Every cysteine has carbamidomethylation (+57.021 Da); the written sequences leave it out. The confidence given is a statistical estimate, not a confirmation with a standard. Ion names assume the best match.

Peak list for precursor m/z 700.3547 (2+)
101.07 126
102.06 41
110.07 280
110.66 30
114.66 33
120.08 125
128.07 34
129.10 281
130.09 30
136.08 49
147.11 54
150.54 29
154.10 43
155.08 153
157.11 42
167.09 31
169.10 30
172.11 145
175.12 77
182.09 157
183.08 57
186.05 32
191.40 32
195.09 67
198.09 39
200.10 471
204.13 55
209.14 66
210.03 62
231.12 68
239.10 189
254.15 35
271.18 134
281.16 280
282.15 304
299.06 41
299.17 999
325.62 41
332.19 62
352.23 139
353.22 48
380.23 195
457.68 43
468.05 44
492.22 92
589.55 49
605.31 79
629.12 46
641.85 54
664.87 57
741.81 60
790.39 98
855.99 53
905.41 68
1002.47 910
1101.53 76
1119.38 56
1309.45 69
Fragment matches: 147.11 -> y1 | 204.13 -> y2 | 332.19 -> y4 | 492.22 -> y5 | 605.31 -> y6 | 790.39 -> y8 | 905.41 -> y9 | 1002.47 -> y10 | 1101.53 -> y11 | 200.10 -> b2 | 299.17 -> b3 | 129.10 -> y1-H2O | 130.09 -> y1-NH3 | 182.09 -> b2-H2O | 183.08 -> b2-NH3 | 281.16 -> b3-H2O | 282.15 -> b3-NH3 | 380.23 -> b4-H2O | 101.07 -> a1 | 172.11 -> a2 | 271.18 -> a3
Hits:
- QAVVPDGQLCGAGK, secure, 99%
Monoisotopic mass: 1398.6925 Da
Precursor mass error: +1.6 ppm
Explained intensity: 66%
Backbone bonds with an ion: 10 of 13
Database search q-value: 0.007
Taxon: Pseudomonas aeruginosa
Precursor neutral mass: 1398.695 Da
Termini: one end was not made by the enzyme
Order taken from the database: Q1-A2, G7-Q8, G11-A12

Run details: Sample species: Pseudomonas aeruginosa. The sample was digested using trypsin. The peptides were measured on Q Exactive.